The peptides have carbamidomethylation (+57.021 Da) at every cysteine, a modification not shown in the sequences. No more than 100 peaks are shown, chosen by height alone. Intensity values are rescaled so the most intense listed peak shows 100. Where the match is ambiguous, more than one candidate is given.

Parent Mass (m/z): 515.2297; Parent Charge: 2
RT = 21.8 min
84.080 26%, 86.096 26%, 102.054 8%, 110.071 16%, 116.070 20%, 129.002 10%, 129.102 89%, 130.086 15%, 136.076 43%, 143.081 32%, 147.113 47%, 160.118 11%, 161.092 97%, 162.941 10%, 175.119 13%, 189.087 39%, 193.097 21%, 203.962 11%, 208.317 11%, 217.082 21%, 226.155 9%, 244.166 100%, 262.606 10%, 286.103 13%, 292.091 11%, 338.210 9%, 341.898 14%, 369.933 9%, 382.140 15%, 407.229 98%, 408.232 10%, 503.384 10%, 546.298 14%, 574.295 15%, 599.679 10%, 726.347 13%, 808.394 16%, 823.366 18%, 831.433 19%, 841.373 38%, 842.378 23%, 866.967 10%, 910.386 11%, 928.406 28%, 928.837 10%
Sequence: TSDTW(diox)YPK
Chance of being right: 90%
Neutral mass: 1028.445 Da
Residues the ladder does not order: T4-W5
Annotated peaks:
84.080 K-NH3 immonium
129.102 y1-H2O
130.086 y1-NH3
136.076 Y immonium
147.113 y1
161.092 a2
189.087 b2
217.082 DT internal
226.155 y2-H2O
244.166 y2
286.103 b3-H2O
382.140 W(diox)Y internal
407.229 y3
408.232 y3 iso1
726.347 y5
823.366 y6-H2O
841.373 y6
842.378 y6 iso1
910.386 y7-H2O
928.406 y7

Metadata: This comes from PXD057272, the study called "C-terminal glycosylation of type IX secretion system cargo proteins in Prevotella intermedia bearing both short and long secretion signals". The material is from Prevotella intermedia ATCC 25611 = DSM 20706. The sample: strain: ATCC 25611; medium: brain-heart infusion and tryptic soy broth with hemin, vitamin K and cysteine; time: 24 h growth. Digestion enzyme: trypsin. Spectra from Orbitrap Fusion Lumos.